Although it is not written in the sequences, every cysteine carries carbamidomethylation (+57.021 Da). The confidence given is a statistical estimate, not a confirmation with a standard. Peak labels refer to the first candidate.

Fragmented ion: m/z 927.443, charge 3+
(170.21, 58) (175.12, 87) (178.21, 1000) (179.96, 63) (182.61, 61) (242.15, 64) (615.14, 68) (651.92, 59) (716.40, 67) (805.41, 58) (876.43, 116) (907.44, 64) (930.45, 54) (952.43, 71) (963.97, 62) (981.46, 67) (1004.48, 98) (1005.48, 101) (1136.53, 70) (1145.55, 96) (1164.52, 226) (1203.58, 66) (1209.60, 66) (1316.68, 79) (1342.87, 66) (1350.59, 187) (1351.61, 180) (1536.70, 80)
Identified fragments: 175.12: y1; 716.40: y6; 876.43: y7; 1004.48: y8; 1164.52: y9; 1350.59: y10; 1536.70: y12; 1005.48: y8+i
Call: VNFK(gg)QVDDLASVWCQCGELELR - 90%
Monoisotopic mass: 2779.3058 Da; Explained intensity: 29%; Bond coverage: 7 of 21; Protein match: Pre-mRNA-splicing factor SYF1 (XAB2, Q9HCS7); Protein positions: 424-445; Protein's organism: Homo sapiens; Precursor neutral mass: 2779.307 Da

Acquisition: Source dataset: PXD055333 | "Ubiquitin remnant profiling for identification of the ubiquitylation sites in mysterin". The sample analysed here came from Homo sapiens. Experimental condition: strain: HEK293T; material: cells; genotype: mysterin RING finger mutant (H4014N) overexpression; extract: K-ε-GG ubiquitin remnant peptide enrichment. Proteins were digested with trypsin. Instrument and fragmentation method: Orbitrap Fusion Lumos, HCD.